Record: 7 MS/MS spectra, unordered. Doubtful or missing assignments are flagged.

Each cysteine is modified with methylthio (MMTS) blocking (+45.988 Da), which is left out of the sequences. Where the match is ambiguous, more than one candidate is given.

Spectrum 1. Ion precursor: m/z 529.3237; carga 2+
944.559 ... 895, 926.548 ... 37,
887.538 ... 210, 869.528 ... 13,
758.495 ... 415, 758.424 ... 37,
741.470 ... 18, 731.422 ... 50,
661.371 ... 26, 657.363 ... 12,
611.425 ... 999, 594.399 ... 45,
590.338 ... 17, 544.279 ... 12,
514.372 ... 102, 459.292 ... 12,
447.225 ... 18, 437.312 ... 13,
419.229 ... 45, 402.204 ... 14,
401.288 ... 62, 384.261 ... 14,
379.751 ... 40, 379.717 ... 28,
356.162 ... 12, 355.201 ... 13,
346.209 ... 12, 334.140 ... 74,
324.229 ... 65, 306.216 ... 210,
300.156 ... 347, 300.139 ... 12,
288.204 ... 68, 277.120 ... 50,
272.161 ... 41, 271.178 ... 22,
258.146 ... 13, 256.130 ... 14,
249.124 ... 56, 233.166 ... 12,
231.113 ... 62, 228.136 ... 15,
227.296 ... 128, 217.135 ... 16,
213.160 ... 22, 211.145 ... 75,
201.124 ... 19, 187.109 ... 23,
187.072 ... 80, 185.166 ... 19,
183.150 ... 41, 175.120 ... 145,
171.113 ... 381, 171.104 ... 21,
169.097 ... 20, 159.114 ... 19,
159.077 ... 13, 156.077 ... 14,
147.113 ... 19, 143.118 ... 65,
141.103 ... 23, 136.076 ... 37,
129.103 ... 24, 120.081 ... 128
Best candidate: IGEFPLIIR, secure
PTMs: none | Calculated mass: 1056.6332 Da | Error: -0.3 ppm | Bonds covered: 8 of 8
Ion assignments:
944.559 ... 895 "y8+", 926.548 ... 37 "y8-H2O+",
887.538 ... 210 "y7+", 869.528 ... 13 "y7-H2O+",
758.495 ... 415 "y6+", 758.424 ... 37 "?",
741.470 ... 18 "y6-NH3+", 731.422 ... 50 "?",
661.371 ... 26 "?", 657.363 ... 12 "b6+",
611.425 ... 999 "y5+", 594.399 ... 45 "y5-NH3+",
590.338 ... 17 "?", 544.279 ... 12 "b5+",
514.372 ... 102 "y4+", 459.292 ... 12 "?",
447.225 ... 18 "b4+", 437.312 ... 13 "internal-PLII",
419.229 ... 45 "a4+", 402.204 ... 14 "?",
401.288 ... 62 "y3+", 384.261 ... 14 "y3-NH3+",
379.751 ... 40 "y6++", 379.717 ... 28 "?",
356.162 ... 12 "?", 355.201 ... 13 "?",
346.209 ... 12 "?", 334.140 ... 74 "internal-GEF",
324.229 ... 65 "internal-PLI", 306.216 ... 210 "y5++",
300.156 ... 347 "b3+", 300.139 ... 12 "?",
288.204 ... 68 "y2+", 277.120 ... 50 "internal-EF",
272.161 ... 41 "a3+", 271.178 ... 22 "y2-NH3+",
258.146 ... 13 "?", 256.130 ... 14 "?",
249.124 ... 56 "internal-EF-CO", 233.166 ... 12 "?",
231.113 ... 62 "?", 228.136 ... 15 "?",
227.296 ... 128 "?", 217.135 ... 16 "?",
213.160 ... 22 "?", 211.145 ... 75 "internal-PL",
201.124 ... 19 "?", 187.109 ... 23 "?",
187.072 ... 80 "internal-GE", 185.166 ... 19 "?",
183.150 ... 41 "internal-PL-CO", 175.120 ... 145 "y1+",
171.113 ... 381 "b2+", 171.104 ... 21 "?",
169.097 ... 20 "?", 159.114 ... 19 "?",
159.077 ... 13 "internal-GE-CO", 156.077 ... 14 "?",
147.113 ... 19 "?", 143.118 ... 65 "a2+",
141.103 ... 23 "?", 136.076 ... 37 "?",
129.103 ... 24 "?", 120.081 ... 128 "immonium F"

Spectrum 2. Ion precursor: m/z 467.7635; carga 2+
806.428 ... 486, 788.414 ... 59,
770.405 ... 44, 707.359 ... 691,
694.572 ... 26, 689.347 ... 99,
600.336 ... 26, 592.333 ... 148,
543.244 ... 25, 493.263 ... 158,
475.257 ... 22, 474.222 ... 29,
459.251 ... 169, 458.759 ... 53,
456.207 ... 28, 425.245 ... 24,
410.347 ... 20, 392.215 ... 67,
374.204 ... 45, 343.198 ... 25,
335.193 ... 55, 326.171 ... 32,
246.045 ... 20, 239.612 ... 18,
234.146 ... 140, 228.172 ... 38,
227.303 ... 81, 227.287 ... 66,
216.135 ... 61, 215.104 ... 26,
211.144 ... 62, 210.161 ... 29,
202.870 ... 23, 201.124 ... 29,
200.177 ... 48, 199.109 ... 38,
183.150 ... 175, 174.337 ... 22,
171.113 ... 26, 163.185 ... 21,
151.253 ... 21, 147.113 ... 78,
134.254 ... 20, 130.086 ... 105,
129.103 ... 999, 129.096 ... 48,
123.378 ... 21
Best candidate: KP[Oxidation]SIASTSK, favoured
Ion assignments:
806.428 ... 486 "y8+", 788.414 ... 59 "b8+",
770.405 ... 44 "b8-H2O+", 707.359 ... 691 "?",
694.572 ... 26 "?", 689.347 ... 99 "?",
600.336 ... 26 "b6+", 592.333 ... 148 "?",
543.244 ... 25 "?", 493.263 ... 158 "y5+",
475.257 ... 22 "y5-H2O+", 474.222 ... 29 "?",
459.251 ... 169 "p-NH3++", 458.759 ... 53 "p-H2O++",
456.207 ... 28 "?", 425.245 ... 24 "b4-NH3+",
410.347 ... 20 "?", 392.215 ... 67 "?",
374.204 ... 45 "?", 343.198 ... 25 "?",
335.193 ... 55 "y3+", 326.171 ... 32 "?",
246.045 ... 20 "?", 239.612 ... 18 "?",
234.146 ... 140 "y2+", 228.172 ... 38 "?",
227.303 ... 81 "?", 227.287 ... 66 "?",
216.135 ... 61 "y2-H2O+", 215.104 ... 26 "?",
211.144 ... 62 "?", 210.161 ... 29 "?",
202.870 ... 23 "?", 201.124 ... 29 "?",
200.177 ... 48 "?", 199.109 ... 38 "?",
183.150 ... 175 "?", 174.337 ... 22 "?",
171.113 ... 26 "?", 163.185 ... 21 "?",
151.253 ... 21 "?", 147.113 ... 78 "y1+",
134.254 ... 20 "?", 130.086 ... 105 "y1-NH3+",
129.103 ... 999 "y1-H2O+", 129.096 ... 48 "?",
123.378 ... 21 "?"

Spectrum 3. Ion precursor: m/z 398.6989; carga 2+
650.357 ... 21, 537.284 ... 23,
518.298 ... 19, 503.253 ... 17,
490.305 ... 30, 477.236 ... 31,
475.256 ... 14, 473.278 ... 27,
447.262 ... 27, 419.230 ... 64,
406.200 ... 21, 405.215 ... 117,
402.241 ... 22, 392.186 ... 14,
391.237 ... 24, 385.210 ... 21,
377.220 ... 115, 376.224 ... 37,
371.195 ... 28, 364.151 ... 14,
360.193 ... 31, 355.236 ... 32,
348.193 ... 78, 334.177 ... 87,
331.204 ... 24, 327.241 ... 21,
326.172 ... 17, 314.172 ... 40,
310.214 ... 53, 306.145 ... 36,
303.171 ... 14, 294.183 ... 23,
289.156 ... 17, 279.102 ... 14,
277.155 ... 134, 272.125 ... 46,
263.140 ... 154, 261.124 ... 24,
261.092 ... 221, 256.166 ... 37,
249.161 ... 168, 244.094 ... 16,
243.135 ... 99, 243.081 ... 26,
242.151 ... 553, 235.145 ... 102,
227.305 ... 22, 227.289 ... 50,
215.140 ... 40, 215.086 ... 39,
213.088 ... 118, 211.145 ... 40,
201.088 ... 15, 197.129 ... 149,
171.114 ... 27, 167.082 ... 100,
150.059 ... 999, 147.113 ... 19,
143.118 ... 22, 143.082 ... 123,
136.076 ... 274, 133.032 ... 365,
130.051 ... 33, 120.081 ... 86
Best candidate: AAVYLEM, probable
PTMs: none | Calculated mass: 795.3837 Da | Error: -0.5 ppm | Bonds covered: 5 of 6
Ion assignments:
650.357 ... 21 "?", 537.284 ... 23 "?",
518.298 ... 19 "b5+", 503.253 ... 17 "?",
490.305 ... 30 "a5+", 477.236 ... 31 "?",
475.256 ... 14 "?", 473.278 ... 27 "?",
447.262 ... 27 "internal-AVYL", 419.230 ... 64 "?",
406.200 ... 21 "internal-YLE", 405.215 ... 117 "b4+",
402.241 ... 22 "?", 392.186 ... 14 "y3+",
391.237 ... 24 "?", 385.210 ... 21 "?",
377.220 ... 115 "a4+", 376.224 ... 37 "internal-VYL",
371.195 ... 28 "?", 364.151 ... 14 "?",
360.193 ... 31 "?", 355.236 ... 32 "?",
348.193 ... 78 "?", 334.177 ... 87 "internal-AVY",
331.204 ... 24 "?", 327.241 ... 21 "?",
326.172 ... 17 "?", 314.172 ... 40 "?",
310.214 ... 53 "?", 306.145 ... 36 "?",
303.171 ... 14 "?", 294.183 ... 23 "?",
289.156 ... 17 "?", 279.102 ... 14 "y2+",
277.155 ... 134 "internal-YL", 272.125 ... 46 "?",
263.140 ... 154 "internal-VY", 261.124 ... 24 "?",
261.092 ... 221 "y2-H2O+", 256.166 ... 37 "?",
249.161 ... 168 "internal-YL-CO", 244.094 ... 16 "?",
243.135 ... 99 "internal-LE", 243.081 ... 26 "?",
242.151 ... 553 "b3+", 235.145 ... 102 "internal-VY-CO",
227.305 ... 22 "?", 227.289 ... 50 "?",
215.140 ... 40 "internal-LE-CO", 215.086 ... 39 "?",
213.088 ... 118 "?", 211.145 ... 40 "?",
201.088 ... 15 "?", 197.129 ... 149 "?",
171.114 ... 27 "internal-AV", 167.082 ... 100 "?",
150.059 ... 999 "y1+", 147.113 ... 19 "?",
143.118 ... 22 "internal-AV-CO", 143.082 ... 123 "b2+",
136.076 ... 274 "immonium Y", 133.032 ... 365 "?",
130.051 ... 33 "?", 120.081 ... 86 "?"

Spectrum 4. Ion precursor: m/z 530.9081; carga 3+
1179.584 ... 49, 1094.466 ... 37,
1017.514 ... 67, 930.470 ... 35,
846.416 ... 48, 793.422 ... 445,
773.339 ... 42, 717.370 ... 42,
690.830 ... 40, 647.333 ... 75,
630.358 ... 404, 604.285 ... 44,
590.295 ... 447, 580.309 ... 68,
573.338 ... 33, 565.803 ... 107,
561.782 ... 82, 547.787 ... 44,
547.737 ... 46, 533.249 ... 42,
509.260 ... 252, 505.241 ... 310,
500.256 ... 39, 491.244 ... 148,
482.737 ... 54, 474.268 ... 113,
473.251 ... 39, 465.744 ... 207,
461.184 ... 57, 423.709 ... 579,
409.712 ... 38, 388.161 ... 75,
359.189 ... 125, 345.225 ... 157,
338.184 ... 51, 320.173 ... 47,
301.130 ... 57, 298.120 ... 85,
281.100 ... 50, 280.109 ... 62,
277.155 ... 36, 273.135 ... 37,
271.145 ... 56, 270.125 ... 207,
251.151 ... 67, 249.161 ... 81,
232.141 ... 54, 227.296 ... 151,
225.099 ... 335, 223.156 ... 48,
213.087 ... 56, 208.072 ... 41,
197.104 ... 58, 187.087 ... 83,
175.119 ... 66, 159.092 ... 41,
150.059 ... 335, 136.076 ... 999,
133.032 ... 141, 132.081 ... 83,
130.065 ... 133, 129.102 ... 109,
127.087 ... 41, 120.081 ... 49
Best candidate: HLDTLHEYLGMMM, secure
PTMs: none | Calculated mass: 1589.7040 Da | Error: -1.0 ppm | Bonds covered: 9 of 12
Ion assignments:
1179.584 ... 49 "b10+", 1094.466 ... 37 "?",
1017.514 ... 67 "?", 930.470 ... 35 "?",
846.416 ... 48 "b7+", 793.422 ... 445 "?",
773.339 ... 42 "?", 717.370 ... 42 "b6+",
690.830 ... 40 "?", 647.333 ... 75 "?",
630.358 ... 404 "?", 604.285 ... 44 "?",
590.295 ... 447 "b10++", 580.309 ... 68 "b5+",
573.338 ... 33 "?", 565.803 ... 107 "?",
561.782 ... 82 "b9++", 547.787 ... 44 "?",
547.737 ... 46 "?", 533.249 ... 42 "?",
509.260 ... 252 "?", 505.241 ... 310 "b8++",
500.256 ... 39 "?", 491.244 ... 148 "?",
482.737 ... 54 "?", 474.268 ... 113 "?",
473.251 ... 39 "?", 465.744 ... 207 "?",
461.184 ... 57 "?", 423.709 ... 579 "b7++",
409.712 ... 38 "?", 388.161 ... 75 "?",
359.189 ... 125 "b6++", 345.225 ... 157 "?",
338.184 ... 51 "a3+", 320.173 ... 47 "?",
301.130 ... 57 "?", 298.120 ... 85 "?",
281.100 ... 50 "y2+", 280.109 ... 62 "?",
277.155 ... 36 "internal-YL", 273.135 ... 37 "?",
271.145 ... 56 "?", 270.125 ... 207 "?",
251.151 ... 67 "b2+", 249.161 ... 81 "internal-YL-CO",
232.141 ... 54 "?", 227.296 ... 151 "?",
225.099 ... 335 "?", 223.156 ... 48 "a2+",
213.087 ... 56 "?", 208.072 ... 41 "?",
197.104 ... 58 "?", 187.087 ... 83 "?",
175.119 ... 66 "?", 159.092 ... 41 "?",
150.059 ... 335 "y1+", 136.076 ... 999 "immonium Y",
133.032 ... 141 "?", 132.081 ... 83 "?",
130.065 ... 133 "?", 129.102 ... 109 "?",
127.087 ... 41 "?", 120.081 ... 49 "?"

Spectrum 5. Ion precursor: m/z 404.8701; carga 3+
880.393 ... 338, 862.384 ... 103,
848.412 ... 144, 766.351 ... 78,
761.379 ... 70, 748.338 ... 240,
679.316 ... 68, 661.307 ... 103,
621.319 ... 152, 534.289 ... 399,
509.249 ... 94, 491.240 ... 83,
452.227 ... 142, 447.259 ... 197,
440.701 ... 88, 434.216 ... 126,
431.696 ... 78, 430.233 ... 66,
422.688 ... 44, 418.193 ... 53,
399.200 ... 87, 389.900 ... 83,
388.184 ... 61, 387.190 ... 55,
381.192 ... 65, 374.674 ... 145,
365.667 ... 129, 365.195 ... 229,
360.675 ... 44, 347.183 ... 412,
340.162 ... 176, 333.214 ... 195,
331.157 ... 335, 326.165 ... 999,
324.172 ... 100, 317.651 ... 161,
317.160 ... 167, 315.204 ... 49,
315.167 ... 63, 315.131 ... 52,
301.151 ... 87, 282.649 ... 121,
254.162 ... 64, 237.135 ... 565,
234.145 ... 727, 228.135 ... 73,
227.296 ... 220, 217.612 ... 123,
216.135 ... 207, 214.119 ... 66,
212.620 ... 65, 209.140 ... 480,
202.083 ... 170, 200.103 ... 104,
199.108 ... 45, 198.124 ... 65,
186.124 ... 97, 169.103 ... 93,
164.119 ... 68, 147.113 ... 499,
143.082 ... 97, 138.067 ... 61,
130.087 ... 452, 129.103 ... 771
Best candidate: HVQSGT[Dehydrated]SSNVSK, probable
PTMs: dehydration on T6 | Calculated mass: 1211.5895 Da | Error: -0.8 ppm | Bonds covered: 10 of 11
Ion assignments:
880.393 ... 338 "b9+", 862.384 ... 103 "b9-H2O+",
848.412 ... 144 "y9+", 766.351 ... 78 "b8+",
761.379 ... 70 "y8+", 748.338 ... 240 "b8-H2O+",
679.316 ... 68 "b7+", 661.307 ... 103 "b7-H2O+",
621.319 ... 152 "y6+", 534.289 ... 399 "y5+",
509.249 ... 94 "b5+", 491.240 ... 83 "b5-H2O+",
452.227 ... 142 "b4+", 447.259 ... 197 "y4+",
440.701 ... 88 "b9++", 434.216 ... 126 "b4-H2O+",
431.696 ... 78 "b9-H2O++", 430.233 ... 66 "y4-NH3+",
422.688 ... 44 "?", 418.193 ... 53 "?",
399.200 ... 87 "p-NH3+++", 389.900 ... 83 "?",
388.184 ... 61 "internal-SSNV", 387.190 ... 55 "?",
381.192 ... 65 "y8++", 374.674 ... 145 "b8-H2O++",
365.667 ... 129 "?", 365.195 ... 229 "b3+",
360.675 ... 44 "?", 347.183 ... 412 "b3-H2O+",
340.162 ... 176 "b7++", 333.214 ... 195 "y3+",
331.157 ... 335 "b7-H2O++", 326.165 ... 999 "y10+++",
324.172 ... 100 "?", 317.651 ... 161 "?",
317.160 ... 167 "?", 315.204 ... 49 "y3-H2O+",
315.167 ... 63 "internal-VQS", 315.131 ... 52 "internal-SGT[Dehydrated]S",
301.151 ... 87 "internal-SNV", 282.649 ... 121 "?",
254.162 ... 64 "?", 237.135 ... 565 "b2+",
234.145 ... 727 "y2+", 228.135 ... 73 "internal-VQ",
227.296 ... 220 "?", 217.612 ... 123 "b4-H2O++",
216.135 ... 207 "y2-H2O+", 214.119 ... 66 "internal-NV",
212.620 ... 65 "?", 209.140 ... 480 "a2+",
202.083 ... 170 "internal-SN", 200.103 ... 104 "?",
199.108 ... 45 "?", 198.124 ... 65 "?",
186.124 ... 97 "internal-NV-CO", 169.103 ... 93 "?",
164.119 ... 68 "?", 147.113 ... 499 "y1+",
143.082 ... 97 "?", 138.067 ... 61 "?",
130.087 ... 452 "y1-NH3+", 129.103 ... 771 "y1-H2O+"

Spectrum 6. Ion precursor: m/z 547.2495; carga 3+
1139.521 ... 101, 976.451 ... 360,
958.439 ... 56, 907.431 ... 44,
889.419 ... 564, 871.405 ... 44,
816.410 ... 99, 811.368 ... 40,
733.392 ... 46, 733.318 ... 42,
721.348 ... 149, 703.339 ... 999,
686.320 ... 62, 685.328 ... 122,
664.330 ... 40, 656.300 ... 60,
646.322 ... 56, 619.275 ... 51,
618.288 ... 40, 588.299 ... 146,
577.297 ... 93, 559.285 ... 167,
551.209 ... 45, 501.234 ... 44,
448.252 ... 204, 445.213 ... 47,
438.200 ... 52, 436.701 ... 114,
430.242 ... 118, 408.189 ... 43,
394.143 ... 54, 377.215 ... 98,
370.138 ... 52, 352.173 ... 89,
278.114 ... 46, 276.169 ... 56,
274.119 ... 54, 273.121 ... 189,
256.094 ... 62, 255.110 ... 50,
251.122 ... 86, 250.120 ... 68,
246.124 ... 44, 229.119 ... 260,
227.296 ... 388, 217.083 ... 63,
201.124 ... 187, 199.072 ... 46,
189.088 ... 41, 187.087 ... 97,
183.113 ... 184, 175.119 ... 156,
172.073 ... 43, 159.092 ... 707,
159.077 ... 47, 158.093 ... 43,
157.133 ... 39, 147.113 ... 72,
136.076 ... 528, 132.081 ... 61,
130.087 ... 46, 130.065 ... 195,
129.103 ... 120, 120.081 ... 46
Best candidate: no reliable match

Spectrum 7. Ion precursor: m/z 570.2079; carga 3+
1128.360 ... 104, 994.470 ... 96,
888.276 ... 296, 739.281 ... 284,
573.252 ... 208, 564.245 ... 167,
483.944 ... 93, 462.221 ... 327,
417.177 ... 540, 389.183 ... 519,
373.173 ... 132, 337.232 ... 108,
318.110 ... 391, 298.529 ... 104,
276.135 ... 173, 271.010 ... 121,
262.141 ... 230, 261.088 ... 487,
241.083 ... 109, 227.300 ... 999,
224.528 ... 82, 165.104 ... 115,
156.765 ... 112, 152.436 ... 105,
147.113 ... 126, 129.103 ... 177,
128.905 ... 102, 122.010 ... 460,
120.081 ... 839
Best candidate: YN[Ammonia-loss]GVFQECCQAEDK, favoured
Ion assignments:
1128.360 ... 104 "y9-NH3+", 994.470 ... 96 "?",
888.276 ... 296 "y7+", 739.281 ... 284 "y6+",
573.252 ... 208 "y5-NH3+", 564.245 ... 167 "b5+",
483.944 ... 93 "?", 462.221 ... 327 "y4+",
417.177 ... 540 "b4+", 389.183 ... 519 "a4+",
373.173 ... 132 "y3-H2O+", 337.232 ... 108 "?",
318.110 ... 391 "b3+", 298.529 ... 104 "?",
276.135 ... 173 "internal-FQ", 271.010 ... 121 "?",
262.141 ... 230 "y2+", 261.088 ... 487 "b2+",
241.083 ... 109 "?", 227.300 ... 999 "?",
224.528 ... 82 "?", 165.104 ... 115 "?",
156.765 ... 112 "?", 152.436 ... 105 "?",
147.113 ... 126 "y1+", 129.103 ... 177 "y1-H2O+",
128.905 ... 102 "?", 122.010 ... 460 "?",
120.081 ... 839 "immonium F"

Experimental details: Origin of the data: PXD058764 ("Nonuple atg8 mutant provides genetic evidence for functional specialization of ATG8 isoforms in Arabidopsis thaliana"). organism=Arabidopsis thaliana. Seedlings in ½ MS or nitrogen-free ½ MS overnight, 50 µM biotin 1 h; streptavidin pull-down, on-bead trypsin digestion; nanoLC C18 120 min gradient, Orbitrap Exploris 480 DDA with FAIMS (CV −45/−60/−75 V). Conditions of this sample: strain: Col-0; material: seedlings, 7-day-old; extract: streptavidin pull-down of biotinylated proteins, on-bead trypsin digest. Cleaved with trypsin. The instrument was Orbitrap Exploris 480, and the fragmentation method was HCD.